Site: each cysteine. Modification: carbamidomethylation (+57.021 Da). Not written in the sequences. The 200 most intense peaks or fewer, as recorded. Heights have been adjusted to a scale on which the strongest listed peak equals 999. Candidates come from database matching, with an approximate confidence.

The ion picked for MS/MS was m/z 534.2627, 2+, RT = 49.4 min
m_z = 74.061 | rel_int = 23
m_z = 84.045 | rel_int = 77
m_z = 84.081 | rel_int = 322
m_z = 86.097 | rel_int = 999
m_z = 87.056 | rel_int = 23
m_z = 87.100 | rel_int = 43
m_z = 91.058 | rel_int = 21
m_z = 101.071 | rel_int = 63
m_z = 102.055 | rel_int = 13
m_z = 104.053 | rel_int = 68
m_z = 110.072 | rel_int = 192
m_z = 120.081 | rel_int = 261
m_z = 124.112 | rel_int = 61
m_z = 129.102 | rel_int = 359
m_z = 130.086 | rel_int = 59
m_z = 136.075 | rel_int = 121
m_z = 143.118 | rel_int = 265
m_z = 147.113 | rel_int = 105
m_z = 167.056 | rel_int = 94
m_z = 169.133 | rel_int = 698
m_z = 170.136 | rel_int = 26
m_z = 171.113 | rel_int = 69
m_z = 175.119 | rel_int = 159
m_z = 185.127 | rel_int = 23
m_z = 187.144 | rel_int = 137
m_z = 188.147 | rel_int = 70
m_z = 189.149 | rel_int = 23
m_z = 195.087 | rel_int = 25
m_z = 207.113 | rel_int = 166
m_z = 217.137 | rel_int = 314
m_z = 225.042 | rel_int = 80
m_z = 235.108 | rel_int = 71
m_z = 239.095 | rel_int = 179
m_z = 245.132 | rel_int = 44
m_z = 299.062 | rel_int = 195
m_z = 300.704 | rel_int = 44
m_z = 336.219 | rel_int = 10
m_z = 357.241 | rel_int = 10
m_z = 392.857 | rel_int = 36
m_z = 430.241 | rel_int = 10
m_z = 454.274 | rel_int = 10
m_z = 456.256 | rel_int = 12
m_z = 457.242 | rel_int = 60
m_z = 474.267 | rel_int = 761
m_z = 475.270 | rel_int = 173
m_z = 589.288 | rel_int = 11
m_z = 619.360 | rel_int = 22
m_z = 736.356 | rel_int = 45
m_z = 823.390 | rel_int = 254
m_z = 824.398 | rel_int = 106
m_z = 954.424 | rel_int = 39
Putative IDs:
- LMSFDPTTR (99%)
PTMs: none
Molecular formula: C46H74N12O15S
Calculated mass: 1066.5117 Da
Error: -0.8 ppm
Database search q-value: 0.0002
Observed mass: 1066.511 Da
Order not shown by the fragments: P6-T8
Peaks accounted for: 86.097 (imm. L/I), 474.267 (y4), 217.137 (a2), 120.081 (imm. F), 823.390 (y7), 475.270 (y4 isotope), 207.113 (internal SF-28), 175.119 (y1), 824.398 (y7 isotope), 235.108 (internal SF), 104.053 (imm. M), 457.242 (y4-17), 736.356 (y6), 245.132 (b2), 87.100 (imm. L/I isotope), 954.424 (y8), 74.061 (imm. T), 456.256 (y4-18), 589.288 (y5)

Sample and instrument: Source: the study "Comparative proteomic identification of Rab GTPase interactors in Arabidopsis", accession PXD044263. The biological material was derived from Arabidopsis thaliana. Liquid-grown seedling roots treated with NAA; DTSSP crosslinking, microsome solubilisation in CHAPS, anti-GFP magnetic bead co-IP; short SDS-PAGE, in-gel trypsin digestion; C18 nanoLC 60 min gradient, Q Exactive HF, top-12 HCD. Recorded for this sample: strain: Col-0; material: roots; treatment: naphthyl acetic acid; dose: 5 µM; time: 3 days after treatment (17 days growth); medium: 0.3x Murashige and Skoog, 1% sucrose, liquid; extract: anti-GFP co-immunoprecipitation of crosslinked microsomes. Digestion protease: trypsin.